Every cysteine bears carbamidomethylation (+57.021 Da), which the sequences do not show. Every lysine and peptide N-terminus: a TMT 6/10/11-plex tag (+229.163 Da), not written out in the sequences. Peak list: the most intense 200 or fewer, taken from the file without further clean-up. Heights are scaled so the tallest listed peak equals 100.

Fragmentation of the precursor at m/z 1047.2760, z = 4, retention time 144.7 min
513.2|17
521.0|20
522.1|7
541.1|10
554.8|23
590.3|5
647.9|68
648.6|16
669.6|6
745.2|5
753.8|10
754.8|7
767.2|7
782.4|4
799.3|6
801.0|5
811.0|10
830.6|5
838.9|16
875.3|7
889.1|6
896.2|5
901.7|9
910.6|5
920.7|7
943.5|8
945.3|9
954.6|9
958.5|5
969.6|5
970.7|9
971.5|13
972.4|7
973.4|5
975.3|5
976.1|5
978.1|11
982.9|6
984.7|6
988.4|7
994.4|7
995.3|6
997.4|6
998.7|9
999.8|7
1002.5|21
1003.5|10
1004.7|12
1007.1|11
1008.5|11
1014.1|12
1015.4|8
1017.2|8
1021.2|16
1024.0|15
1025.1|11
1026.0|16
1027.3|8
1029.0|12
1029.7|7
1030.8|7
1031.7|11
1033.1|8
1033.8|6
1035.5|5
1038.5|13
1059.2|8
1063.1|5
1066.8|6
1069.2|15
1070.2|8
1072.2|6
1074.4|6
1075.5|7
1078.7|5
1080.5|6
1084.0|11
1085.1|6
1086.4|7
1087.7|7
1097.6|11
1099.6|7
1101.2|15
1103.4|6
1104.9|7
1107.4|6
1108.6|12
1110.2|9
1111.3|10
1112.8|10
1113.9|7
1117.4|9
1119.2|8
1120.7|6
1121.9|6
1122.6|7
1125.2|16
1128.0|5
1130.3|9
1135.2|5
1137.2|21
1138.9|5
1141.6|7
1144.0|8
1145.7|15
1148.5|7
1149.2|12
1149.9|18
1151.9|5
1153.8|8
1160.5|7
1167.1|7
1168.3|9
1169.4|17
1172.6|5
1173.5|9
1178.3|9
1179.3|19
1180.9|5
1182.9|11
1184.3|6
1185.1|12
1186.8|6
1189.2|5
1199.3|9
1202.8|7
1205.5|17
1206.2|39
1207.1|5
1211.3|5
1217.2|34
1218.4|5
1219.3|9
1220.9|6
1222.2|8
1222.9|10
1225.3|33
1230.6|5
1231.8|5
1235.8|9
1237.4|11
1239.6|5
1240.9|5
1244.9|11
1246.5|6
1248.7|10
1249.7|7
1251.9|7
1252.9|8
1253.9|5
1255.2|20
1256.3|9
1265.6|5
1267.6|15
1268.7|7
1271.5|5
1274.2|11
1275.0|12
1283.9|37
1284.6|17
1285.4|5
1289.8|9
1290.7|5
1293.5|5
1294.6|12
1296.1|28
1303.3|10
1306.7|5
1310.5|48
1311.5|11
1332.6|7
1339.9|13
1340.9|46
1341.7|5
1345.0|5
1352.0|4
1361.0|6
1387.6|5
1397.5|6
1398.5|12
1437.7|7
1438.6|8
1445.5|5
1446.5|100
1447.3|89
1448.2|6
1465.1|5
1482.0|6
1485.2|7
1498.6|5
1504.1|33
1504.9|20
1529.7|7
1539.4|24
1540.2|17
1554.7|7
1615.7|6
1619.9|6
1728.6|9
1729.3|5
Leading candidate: APDAGGCLHADPDLGVLCPTGCQLQEALLQQERPIR isolated at M+1
Confidence: 60%
Lower-ranked matches: APDAGGCLHADPDLGVLCPTGCQLQEALLQQ[Deamidated]ERPIR - 15%; APDAGGCLHADPDLGVLCPTGCQLQEALLQ[Deamidated]QERPIR - 10%
Protein's organism: Homo sapiens; Observed mass: 4185.075 Da (M+1 peak)
Ion assignments, assuming the first: 1446.5 = y25++; 647.9 = b11++; 1283.9 = y22++; 1225.3 = y33+++; 1504.1 = y26++; 1539.4 = y27++; 554.8 = b9++; 1255.2 = y21++; 513.2 = b3; 838.9 = b15++; 1069.2 = y18++; 971.5 = b8; 1149.2 = y19++; 1294.6 = b11; 1108.6 = b9; 753.8 = b13++; 972.4 = b8 M+1

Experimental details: Biological source: Homo sapiens. Cleavage enzyme: trypsin. Acquired on Orbitrap Fusion with CID. The fragment scans are low resolution (about ±0.5 m/z).